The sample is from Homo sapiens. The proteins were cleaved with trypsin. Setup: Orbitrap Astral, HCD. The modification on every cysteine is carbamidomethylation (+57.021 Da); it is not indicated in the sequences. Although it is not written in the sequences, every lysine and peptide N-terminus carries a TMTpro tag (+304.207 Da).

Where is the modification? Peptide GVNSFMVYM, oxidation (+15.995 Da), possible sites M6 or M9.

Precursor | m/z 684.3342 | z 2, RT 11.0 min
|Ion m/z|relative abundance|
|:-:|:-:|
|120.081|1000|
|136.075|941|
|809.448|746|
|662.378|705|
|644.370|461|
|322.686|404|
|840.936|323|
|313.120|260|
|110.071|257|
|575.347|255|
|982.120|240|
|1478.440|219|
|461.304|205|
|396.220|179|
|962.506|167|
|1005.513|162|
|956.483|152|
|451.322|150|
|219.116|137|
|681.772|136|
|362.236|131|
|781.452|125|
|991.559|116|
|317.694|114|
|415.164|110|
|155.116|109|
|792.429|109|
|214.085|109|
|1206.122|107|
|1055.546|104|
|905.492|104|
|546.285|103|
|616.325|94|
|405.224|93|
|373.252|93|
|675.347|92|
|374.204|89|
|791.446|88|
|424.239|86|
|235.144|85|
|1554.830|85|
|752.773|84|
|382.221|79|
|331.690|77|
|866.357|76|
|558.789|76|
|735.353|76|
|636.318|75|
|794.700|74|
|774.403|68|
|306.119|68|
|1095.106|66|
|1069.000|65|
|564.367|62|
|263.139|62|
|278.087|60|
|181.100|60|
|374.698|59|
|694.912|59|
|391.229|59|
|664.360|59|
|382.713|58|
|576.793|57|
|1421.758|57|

It is on M6, making the peptide GVNSFM(ox)VYM. The evidence from y2 at 313.120, b6 at 956.483 and b7 at 1055.546 fits M6 and not M9.

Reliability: 99%
Peaks accounted for:
120.08  immonium F
136.08  immonium Y
235.14  int(VY-CO)
263.14  int(VY)
313.12  y2
362.24  b1
461.30  b2
575.35  b3
644.37  b4-H2O
662.38  b4
781.45  a5
809.45  b5
956.48  b6
991.56  b7-CH4SO
1055.55  b7